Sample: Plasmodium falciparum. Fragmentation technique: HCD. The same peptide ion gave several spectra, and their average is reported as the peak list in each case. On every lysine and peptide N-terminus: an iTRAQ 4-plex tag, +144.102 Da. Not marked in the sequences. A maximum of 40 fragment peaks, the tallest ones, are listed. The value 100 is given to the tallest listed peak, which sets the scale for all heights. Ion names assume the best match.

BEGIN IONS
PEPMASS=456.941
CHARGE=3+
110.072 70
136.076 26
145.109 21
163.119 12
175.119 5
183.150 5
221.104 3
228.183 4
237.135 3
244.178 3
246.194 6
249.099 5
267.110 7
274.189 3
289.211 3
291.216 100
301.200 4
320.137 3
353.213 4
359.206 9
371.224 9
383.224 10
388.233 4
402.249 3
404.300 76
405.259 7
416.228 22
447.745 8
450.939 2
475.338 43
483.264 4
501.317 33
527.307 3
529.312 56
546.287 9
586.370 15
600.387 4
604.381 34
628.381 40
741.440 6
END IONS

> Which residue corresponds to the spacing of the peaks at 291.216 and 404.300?
The difference is 113.084, which corresponds to leucine or isoleucine (L/I), residue mass 113.084.

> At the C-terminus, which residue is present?
Residue: lysine (K).

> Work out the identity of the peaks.
291.216	y1
404.300	y2
475.338	y3
604.381	y4
741.440	y5
371.224	y5²⁺
244.178	b1
359.206	b2
416.228	b3
529.312	b4
628.381	b5
383.224	b6²⁺
447.745	b7²⁺
483.264	b8²⁺
274.189	y1-NH3
586.370	y4-H2O
388.233	a3
501.317	a4
600.387	a5
450.939	precursor-H2O³⁺
237.135	int VH
249.099	int HE-H2O
267.110	int HE
110.072	H immonium
145.109	intact tag

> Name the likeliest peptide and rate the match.
VDGIVHEALK [almost certain]

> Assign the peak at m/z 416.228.
The signal at m/z 416.228 corresponds to b3, namely the first 3 residues (VDG), charge 1+.

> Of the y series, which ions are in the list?
y1, y2, y3, y4 and y5.

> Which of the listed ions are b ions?
b1, b2, b3, b4, b5, b6, b7 and b8.